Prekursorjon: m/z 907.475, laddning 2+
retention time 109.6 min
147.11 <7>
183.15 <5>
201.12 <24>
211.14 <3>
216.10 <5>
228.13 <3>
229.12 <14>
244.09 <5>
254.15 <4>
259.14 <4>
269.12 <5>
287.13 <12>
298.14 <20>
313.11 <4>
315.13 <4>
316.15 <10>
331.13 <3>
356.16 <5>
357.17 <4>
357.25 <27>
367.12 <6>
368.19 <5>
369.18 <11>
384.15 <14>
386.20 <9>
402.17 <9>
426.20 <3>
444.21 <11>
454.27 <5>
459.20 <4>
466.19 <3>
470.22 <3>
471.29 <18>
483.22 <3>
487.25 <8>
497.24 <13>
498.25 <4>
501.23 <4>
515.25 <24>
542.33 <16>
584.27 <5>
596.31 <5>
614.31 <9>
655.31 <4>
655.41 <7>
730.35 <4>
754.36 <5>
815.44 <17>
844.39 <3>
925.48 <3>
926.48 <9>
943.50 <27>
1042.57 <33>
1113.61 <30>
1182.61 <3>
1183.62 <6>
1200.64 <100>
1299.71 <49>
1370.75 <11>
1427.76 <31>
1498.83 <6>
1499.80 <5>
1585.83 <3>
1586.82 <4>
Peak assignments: 147.11 y1, 183.15 int PI-CO, 201.12 a2, 211.14 int PI, 216.10 int SAG, 228.13 int VQ, 229.12 b2, 287.13 int SAGA, 298.14 b3-H2O, 316.15 b3, 357.25 y3, 369.18 b4-H2O, 386.20 int SAVQ, 426.20 b5-H2O, 444.21 b5, 454.27 y4-NH3, 459.20 int AVQC[Carbamidomethyl], 471.29 y4, 487.25 a6, 497.24 b6-H2O, 515.25 b6, 542.33 y5, 596.31 b7-H2O, 614.31 b7, 655.41 y6, 754.36 b9-H2O, 815.44 y7, 926.48 y8-NH3, 943.50 y8, 1042.57 y9, 1113.61 y10, 1183.62 y11-NH3, 1200.64 y11, 1299.71 y12, 1370.75 y13, 1427.76 y14, 1585.83 y16, 1586.82 y16 13C
Proposed sequence: DLSAGAVSAVQC[Carbamidomethyl]IANPIK
Conf.: 99%
Theoretical neutral mass: 1812.9404 Da
Explained intensity: 83%
Backbone bonds with an ion: 15 of 17
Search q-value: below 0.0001
Observed mass: 1812.935 Da

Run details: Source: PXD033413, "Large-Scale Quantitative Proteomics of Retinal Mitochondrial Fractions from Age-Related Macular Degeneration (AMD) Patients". This one is from Homo sapiens. The protein sample was treated with trypsin for digestion. Acquisition instrument: Orbitrap Fusion Lumos.